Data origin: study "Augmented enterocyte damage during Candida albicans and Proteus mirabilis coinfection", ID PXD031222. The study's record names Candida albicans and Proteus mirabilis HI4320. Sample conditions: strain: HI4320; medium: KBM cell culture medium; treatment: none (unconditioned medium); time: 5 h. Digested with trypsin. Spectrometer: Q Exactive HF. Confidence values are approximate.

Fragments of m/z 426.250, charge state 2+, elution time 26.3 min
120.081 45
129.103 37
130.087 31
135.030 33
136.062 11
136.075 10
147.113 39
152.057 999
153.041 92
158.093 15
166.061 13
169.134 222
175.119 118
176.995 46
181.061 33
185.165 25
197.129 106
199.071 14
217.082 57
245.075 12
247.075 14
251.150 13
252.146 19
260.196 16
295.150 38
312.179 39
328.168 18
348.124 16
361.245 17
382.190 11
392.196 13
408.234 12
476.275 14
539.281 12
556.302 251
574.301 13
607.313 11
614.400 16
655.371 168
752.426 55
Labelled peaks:
mz,ion
175.12,y1+
312.18,y2+
556.30,y4+
655.37,y5+
752.43,y6+
197.13,b2+
158.09,y1-NH3+
295.15,y2-NH3+
408.23,y3-NH3+
539.28,y4-NH3+
169.13,a2+
328.17,internal-PVM
382.19,internal-MLH
Putative IDs:
1. VPVMLHR (prob. 99%)
PTMs: none
Chemical formula: C38H66N12O8S
Intensity explained: 39%
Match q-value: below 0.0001
Source protein: Threonine--tRNA ligase (thrS, B4ETK6)
Taxon: Proteus mirabilis
Residues whose order the peaks leave open: M4-L5